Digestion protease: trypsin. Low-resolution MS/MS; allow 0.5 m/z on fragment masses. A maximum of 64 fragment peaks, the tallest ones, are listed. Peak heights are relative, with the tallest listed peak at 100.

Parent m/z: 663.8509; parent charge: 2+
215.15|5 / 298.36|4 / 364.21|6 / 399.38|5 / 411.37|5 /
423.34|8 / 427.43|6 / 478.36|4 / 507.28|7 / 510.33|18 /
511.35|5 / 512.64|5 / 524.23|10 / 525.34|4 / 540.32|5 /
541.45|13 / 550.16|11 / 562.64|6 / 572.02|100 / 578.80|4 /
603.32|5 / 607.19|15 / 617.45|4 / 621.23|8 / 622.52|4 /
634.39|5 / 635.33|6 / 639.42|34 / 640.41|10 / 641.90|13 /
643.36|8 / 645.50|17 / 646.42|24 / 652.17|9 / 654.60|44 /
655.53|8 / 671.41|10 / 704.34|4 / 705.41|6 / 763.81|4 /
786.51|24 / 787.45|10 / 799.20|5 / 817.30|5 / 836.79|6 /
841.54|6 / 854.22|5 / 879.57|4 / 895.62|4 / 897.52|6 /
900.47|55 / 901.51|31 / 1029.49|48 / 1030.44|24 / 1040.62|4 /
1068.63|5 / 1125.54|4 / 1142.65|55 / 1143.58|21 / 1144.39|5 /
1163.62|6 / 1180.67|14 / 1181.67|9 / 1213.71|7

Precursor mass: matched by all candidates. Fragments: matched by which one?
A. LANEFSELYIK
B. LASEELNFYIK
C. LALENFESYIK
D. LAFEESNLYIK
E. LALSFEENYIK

LALENFESYIK, option C.

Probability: 0.99
Explained peaks:
298.36  b3
399.38  a4
423.34  y3
427.43  b4
510.33  y4
511.35  y4 iso1
541.45  b5
572.02  y9 2+
639.42  y5
640.41  y5 iso1
654.60  prec-H2O 2+
671.41  b6-NH3
786.51  y6
787.45  y6 iso1
900.47  y7
901.51  y7 iso1
1029.49  y8
1030.44  y8 iso1
1125.54  y9-NH3
1142.65  y9
1143.58  y9 iso1
1163.62  b10-NH3
1180.67  b10
1181.67  b10 iso1
1213.71  y10